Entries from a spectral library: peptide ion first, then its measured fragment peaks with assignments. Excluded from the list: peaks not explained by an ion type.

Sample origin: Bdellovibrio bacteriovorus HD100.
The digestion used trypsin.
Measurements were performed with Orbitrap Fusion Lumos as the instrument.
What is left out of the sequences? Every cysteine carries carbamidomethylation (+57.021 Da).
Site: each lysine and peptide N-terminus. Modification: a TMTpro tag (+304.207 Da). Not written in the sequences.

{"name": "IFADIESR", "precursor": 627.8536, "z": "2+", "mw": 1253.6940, "peaks": [[175.118, 39.5, "y1"], [262.150, 67.1, "y2"], [305.215, 22.1, "whole tag"], [334.139, 10.4, "int FAD"], [390.303, 18.1, "a1"], [418.297, 27.6, "b1"], [504.276, 100.0, "y4"], [565.363, 12.1, "b2"], [636.401, 15.7, "b3"], [751.430, 76.8, "b4"], [837.412, 21.3, "y7"], [864.516, 14.1, "b5"], [993.553, 24.5, "b6"]]}
Conf.: secure

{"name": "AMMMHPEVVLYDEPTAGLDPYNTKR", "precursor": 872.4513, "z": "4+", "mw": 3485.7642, "peaks": [[110.071, 16.0, "imm H"], [227.102, 13.2, "int PE"], [305.214, 6.2, "whole tag"], [326.170, 32.9, "int PEV"], [425.238, 13.2, "int PEVV"], [453.719, 28.0, "b5 2+"], [507.292, 7.5, "b2"], [541.817, 100.0, "y6 2+"], [555.277, 12.0, "int PTAGLD"], [566.766, 64.3, "b7 2+"], [616.301, 61.0, "b8 2+"], [638.334, 32.0, "b3"], [665.834, 61.7, "b9 2+"], [719.902, 6.2, "y10 2+"], [722.377, 15.1, "b10 2+"], [769.371, 67.8, "b4"], [818.951, 41.2, "y12 2+"], [861.424, 11.3, "b12 2+"], [878.437, 11.7, "a5"], [883.472, 10.7, "y13 2+"], [906.430, 45.0, "b5"], [940.989, 13.0, "y14 2+"], [1022.514, 23.9, "y15 2+"], [1079.061, 10.0, "y16 2+"], [1079.559, 14.8, "y16 2+ 13C"], [1082.627, 38.8, "y6"], [1128.593, 10.3, "y17 2+"], [1132.535, 4.5, "b7"], [1197.650, 5.1, "y7"], [1367.768, 7.2, "y9"], [1636.899, 7.6, "y12"]]}
Conf.: secure

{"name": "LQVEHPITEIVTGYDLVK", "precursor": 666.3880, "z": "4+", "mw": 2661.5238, "peaks": [[136.075, 20.0, "imm Y"], [193.097, 5.4, "int GY-CO"], [201.123, 4.7, "int VT"], [211.143, 1.6, "int PI"], [221.091, 3.5, "int GY"], [229.117, 2.1, "int VE"], [235.118, 1.1, "int HP"], [275.697, 1.9, "y2 2+"], [279.096, 6.1, "int YD"], [305.213, 3.4, "whole tag"], [312.191, 1.9, "int PIT"], [322.139, 2.4, "int TGY"], [336.118, 7.7, "int GYD"], [344.180, 1.5, "int ITE"], [392.181, 1.2, "int YDL"], [418.298, 2.9, "b1"], [437.165, 13.8, "int TGYD"], [441.233, 7.2, "int PITE"], [451.319, 100.0, "y1"], [456.266, 15.8, "b5 2+"], [504.792, 5.0, "b6 2+"], [546.356, 2.7, "b2"], [550.387, 60.1, "y2"], [554.316, 3.8, "int PITEI"], [561.334, 20.3, "b7 2+"], [602.852, 13.7, "b8-H2O 2+"], [611.857, 10.1, "b8 2+"], [663.470, 10.8, "y3"], [676.378, 87.6, "b9 2+"], [732.920, 77.2, "b10 2+"], [774.465, 15.5, "b4"], [778.496, 9.2, "y4"], [782.454, 26.6, "b11 2+"], [823.973, 10.1, "b12-H2O 2+"], [832.978, 4.4, "b12 2+"], [852.484, 7.5, "b13-H2O 2+"], [861.489, 7.9, "b13 2+"], [883.529, 4.3, "a5"], [911.524, 25.4, "b5"], [998.581, 1.1, "y6"], [1000.533, 13.4, "b15 2+"], [1121.665, 2.0, "b7"]]}
Conf.: secure

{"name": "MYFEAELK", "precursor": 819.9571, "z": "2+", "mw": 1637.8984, "peaks": [[305.215, 50.1, "whole tag"], [408.260, 23.7, "a1"], [436.254, 48.9, "b1"], [451.319, 100.0, "y1"], [564.403, 47.9, "y2"], [571.318, 16.4, "a2"], [599.316, 32.2, "b2"], [693.443, 28.7, "y3"], [718.392, 16.2, "a3"], [746.385, 43.4, "b3"], [764.481, 39.6, "y4"], [875.430, 64.3, "b4"], [946.457, 15.6, "b5"], [1075.503, 50.3, "b6"], [1185.649, 14.6, "y7-H2O"], [1188.598, 30.6, "b7"]]}
Conf.: secure